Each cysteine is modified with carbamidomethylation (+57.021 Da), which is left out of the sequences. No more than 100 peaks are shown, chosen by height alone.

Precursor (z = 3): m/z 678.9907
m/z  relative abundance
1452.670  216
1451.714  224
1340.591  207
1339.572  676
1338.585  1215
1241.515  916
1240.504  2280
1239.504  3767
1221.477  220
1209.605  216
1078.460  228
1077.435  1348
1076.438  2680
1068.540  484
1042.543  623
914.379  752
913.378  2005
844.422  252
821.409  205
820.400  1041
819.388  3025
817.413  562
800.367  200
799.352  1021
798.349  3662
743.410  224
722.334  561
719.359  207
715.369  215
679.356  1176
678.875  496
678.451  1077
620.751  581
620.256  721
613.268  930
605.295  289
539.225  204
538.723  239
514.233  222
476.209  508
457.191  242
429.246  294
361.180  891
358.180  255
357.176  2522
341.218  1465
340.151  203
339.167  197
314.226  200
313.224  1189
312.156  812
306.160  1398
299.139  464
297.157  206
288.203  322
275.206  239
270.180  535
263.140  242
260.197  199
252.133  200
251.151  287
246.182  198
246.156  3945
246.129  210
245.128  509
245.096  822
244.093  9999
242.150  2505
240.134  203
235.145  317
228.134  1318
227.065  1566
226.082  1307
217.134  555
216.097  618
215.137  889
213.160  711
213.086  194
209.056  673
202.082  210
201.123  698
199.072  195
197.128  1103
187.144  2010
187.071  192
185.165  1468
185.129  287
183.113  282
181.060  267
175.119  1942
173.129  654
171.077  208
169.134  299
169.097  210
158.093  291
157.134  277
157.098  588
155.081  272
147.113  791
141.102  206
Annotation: 175.119 y1 +R; 246.156 y2 +A; 361.180 y3 +D; 476.209 y4 +D; 613.268 y5 +H; 798.349 y7 +GQ; 913.378 y8 +D; 457.191 y8++; 1076.438 y9 +Y; 538.723 y9++; 1239.504 y10 +Y; 620.256 y10++; 244.093 b2 +DQ; 357.176 b3 +L; 158.093 y1-NH3; 226.082 b2-H2O; 227.065 b2-NH3; 339.167 b3-H2O; 340.151 b3-NH3; 216.097 a2; 157.098 int(VG); 157.134 int(AL-CO); 185.129 int(AL); 185.165 int(LV-CO); 187.071 int(DA); 213.160 int(LV); 228.134 int(VGA); 235.145 int(VY-CO); 242.150 int(QL); 263.140 int(VY); 270.180 int(LVG); 341.218 int(QLV); 245.096 b2 isotope; 358.180 b3 isotope; 539.225 y9++ isotope; 799.352 y7 isotope; 914.379 y8 isotope; 1077.435 y9 isotope; 1240.504 y10 isotope; 1241.515 y10 2nd isotope
Call: DQLVGALVYYDGQHDDAR (99%)
Modifications: none
Elemental formula: C88H131N25O31
Theoretical neutral mass: 2033.9443 Da
Precursor error: +2.9 ppm
Intensity explained: 64%
Cleavages seen: 11 of 17
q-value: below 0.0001
Measured neutral mass: 2033.950 Da

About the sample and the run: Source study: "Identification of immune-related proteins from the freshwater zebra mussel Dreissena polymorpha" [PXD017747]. The sample was taken from Dreissena polymorpha. Protease: trypsin. Recorded on Q Exactive HF.